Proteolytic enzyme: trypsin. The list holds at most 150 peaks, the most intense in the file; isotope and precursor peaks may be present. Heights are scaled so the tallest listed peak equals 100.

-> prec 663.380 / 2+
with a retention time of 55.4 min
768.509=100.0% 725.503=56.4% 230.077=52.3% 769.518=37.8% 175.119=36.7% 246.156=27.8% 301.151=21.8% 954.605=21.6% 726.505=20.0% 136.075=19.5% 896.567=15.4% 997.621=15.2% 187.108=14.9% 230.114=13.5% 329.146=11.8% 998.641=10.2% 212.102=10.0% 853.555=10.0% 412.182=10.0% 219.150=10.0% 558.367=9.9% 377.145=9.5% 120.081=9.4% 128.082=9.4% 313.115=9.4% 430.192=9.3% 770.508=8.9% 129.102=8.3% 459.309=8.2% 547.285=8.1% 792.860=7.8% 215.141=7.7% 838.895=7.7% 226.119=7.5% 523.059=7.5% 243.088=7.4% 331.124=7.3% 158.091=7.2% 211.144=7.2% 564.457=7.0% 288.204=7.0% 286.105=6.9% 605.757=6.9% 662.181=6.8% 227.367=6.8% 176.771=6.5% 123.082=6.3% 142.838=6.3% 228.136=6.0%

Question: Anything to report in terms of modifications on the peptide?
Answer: Yes. On the peptide: carbamylation on K10.

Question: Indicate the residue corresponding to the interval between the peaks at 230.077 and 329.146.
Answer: Peak-to-peak difference 99.069; matches valine (V), residue mass 99.068.

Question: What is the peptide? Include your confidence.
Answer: GGDVTQPLVK(+43.01)IR - good, 90%

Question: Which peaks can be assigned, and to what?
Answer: 768.509 y6, 230.077 b3, 769.518 y6 M+1, 175.119 y1, 301.151 a4, 896.567 y7, 997.621 y8, 230.114 int. TQ, 329.146 b4, 212.102 int. TQ-H2O, 412.182 b5-H2O, 558.367 y4, 430.192 b5, 459.309 y3, 226.119 int. QP, 158.091 y1-NH3, 211.144 int. PL, 288.204 y2

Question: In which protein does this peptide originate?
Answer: Uncharacterized protein (PTSG_02304, F2U1T7, Salpingoeca rosetta), residues 1080 to 1091.

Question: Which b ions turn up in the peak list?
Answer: b3, b4 and b5.

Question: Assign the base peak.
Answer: At m/z 768.509: y6, corresponding to the last 6 residues (PLVKIR), charge 1+.

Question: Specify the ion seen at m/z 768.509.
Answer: That's y6 at m/z 768.509, in other words the last 6 residues (PLVKIR), charge 1+.